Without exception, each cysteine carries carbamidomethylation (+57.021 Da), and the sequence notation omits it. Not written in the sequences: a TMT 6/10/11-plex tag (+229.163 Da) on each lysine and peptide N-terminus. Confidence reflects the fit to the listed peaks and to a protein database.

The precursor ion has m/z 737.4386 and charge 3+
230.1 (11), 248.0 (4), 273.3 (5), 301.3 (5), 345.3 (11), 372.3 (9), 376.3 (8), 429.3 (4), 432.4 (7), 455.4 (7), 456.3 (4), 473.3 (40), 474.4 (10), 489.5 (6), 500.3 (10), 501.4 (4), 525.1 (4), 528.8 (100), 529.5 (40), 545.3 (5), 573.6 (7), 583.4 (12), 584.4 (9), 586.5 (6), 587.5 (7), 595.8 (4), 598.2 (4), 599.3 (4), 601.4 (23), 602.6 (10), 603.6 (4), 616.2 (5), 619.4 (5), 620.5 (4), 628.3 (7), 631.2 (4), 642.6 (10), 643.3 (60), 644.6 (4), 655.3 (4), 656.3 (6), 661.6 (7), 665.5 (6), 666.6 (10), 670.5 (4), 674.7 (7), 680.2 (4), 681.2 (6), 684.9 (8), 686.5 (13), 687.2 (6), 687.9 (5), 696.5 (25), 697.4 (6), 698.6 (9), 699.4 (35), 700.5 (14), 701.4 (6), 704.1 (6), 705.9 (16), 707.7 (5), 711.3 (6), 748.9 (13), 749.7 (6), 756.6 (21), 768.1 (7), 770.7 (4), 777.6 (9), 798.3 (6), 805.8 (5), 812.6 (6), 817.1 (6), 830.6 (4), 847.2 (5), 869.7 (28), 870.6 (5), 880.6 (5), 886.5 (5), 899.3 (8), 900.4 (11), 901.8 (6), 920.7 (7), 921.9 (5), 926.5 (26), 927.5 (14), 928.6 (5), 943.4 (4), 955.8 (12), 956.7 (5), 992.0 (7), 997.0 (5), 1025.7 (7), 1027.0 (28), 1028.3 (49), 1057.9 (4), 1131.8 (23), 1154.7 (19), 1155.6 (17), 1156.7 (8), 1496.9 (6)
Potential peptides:
1. AAGATIPDLDKPEPK (secure)
Modifications: only the fixed ones; Chemical formula: C91[13C]12H171N20[15N]3O29; Theoretical neutral mass: 2209.2927 Da; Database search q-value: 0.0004; Protein's organism: Pelagomonas calceolata; Observed mass: 2209.294 Da; Order not fixed by the main ion series: P7-D8, L9-D10, P12-E13
Explained peaks: 528.8 is y5²⁺, 643.3 is y7²⁺, 473.3 is y2, 699.4 is y4, 869.7 is b13²⁺, 926.5 is b8, 696.5 is b6-H2O, 601.4 is b5, 756.6 is b11²⁺, 1154.7 is b10, 1155.6 is b10 13C, 927.5 is b8 13C, 686.5 is a6, 748.9 is y9²⁺, 583.4 is b5-H2O, 955.8 is y14²⁺, 474.4 is y2 13C, 500.3 is b4, 372.3 is b2, 376.3 is y1, 697.4 is b6-H2O 13C, 1496.9 is y9, 273.3 is a1, 301.3 is b1, 501.4 is b4 13C, 429.3 is b3

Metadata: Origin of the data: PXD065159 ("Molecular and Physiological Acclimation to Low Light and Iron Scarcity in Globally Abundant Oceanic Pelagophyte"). Sample from Pelagomonas calceolata. Recorded for this sample: strain: CCMP1756; material: cells; medium: Aquil synthetic seawater; mixed conditions: iron replete, deplete and resupply at high and low light, day and night, plus pooled reference; fraction: 9. Proteins were subjected to digestion with trypsin. The peptide ions were fragmented by CID; the mass spectrometer was LTQ Orbitrap Velos. MS2 resolution: low (0.5 m/z tolerance).